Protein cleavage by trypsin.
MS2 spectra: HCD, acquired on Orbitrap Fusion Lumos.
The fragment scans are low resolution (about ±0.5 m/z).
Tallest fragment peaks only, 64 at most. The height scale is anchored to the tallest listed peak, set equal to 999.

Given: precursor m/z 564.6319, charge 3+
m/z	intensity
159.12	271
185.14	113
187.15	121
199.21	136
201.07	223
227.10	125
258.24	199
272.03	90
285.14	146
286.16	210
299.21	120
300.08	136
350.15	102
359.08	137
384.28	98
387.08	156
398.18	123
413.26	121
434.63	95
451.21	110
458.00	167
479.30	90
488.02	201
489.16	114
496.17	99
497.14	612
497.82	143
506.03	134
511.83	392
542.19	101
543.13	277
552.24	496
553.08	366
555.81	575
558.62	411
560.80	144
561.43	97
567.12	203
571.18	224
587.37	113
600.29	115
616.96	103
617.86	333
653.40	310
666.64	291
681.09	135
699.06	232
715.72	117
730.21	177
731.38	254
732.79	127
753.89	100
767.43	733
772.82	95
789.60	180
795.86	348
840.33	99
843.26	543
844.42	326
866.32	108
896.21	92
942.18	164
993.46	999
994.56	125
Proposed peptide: TGC[Nethylmaleimide]AIQPETVAHLVK (prob. 0.99)
PTMs: N-ethylmaleimide on C3; Formula: C74H122N20O23S; Precursor mass error: +1.6 ppm; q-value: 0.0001; Residues the ladder does not order: P7-E8, T9-V10, H12-K15
Interpreted peaks: 159.12 = b2+, 359.08 = y3+ or a3+, 384.28 = y7++, 387.08 = b3+, 458.00 = b4+, 496.17 = y4+, 497.14 = y9++, 511.83 = y13+++, 558.62 = parent-H2O+++, 561.43 = y10++, 567.12 = y5+, 571.18 = b5+, 617.86 = y11++, 653.40 = y12++, 699.06 = b6+, 767.43 = y7+ or y13++, 795.86 = y14++, 993.46 = y9+, 994.56 = y9+ M+1